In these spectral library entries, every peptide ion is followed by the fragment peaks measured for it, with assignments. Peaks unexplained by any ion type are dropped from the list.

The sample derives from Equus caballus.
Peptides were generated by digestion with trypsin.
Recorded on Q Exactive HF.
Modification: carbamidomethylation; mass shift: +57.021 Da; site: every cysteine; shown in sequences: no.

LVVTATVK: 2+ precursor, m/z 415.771
130.087 107 y1-17
145.098 77 internal-TA-28
147.113 210 y1
171.149 59 internal-VV-28
173.092 82 internal-TA
185.165 999 a2
199.144 39 internal-VV
201.124 144 y4-17(2+)
213.160 250 b2
246.182 180 y2
256.130 196 internal-TAT-18
274.140 86 internal-TAT
347.229 147 y3
373.208 135 internal-VTAT
400.256 59 y4-18
418.266 115 y4
501.303 51 y5-18
519.315 225 y5
600.374 76 y6-18
618.383 553 y6
717.450 83 y7
Match probability: 99%

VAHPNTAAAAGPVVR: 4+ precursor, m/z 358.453
158.092 139 y1-17
175.120 892 y1
274.187 574 y2
308.171 265 b3
373.256 999 y3
470.309 240 y4
620.318 165 b6
691.352 166 b7
762.384 266 b8
Match probability: 99%

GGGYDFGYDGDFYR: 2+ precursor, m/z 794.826
136.076 999 immonium Y
172.072 71 b3
175.119 284 y1
320.126 61 internal-DFG
336.120 75 internal-GYD
485.251 421 y3
657.300 518 y5
772.324 230 y6
935.388 93 y7
992.406 242 y8
1139.480 263 y9
1254.503 194 y10
Match probability: 99%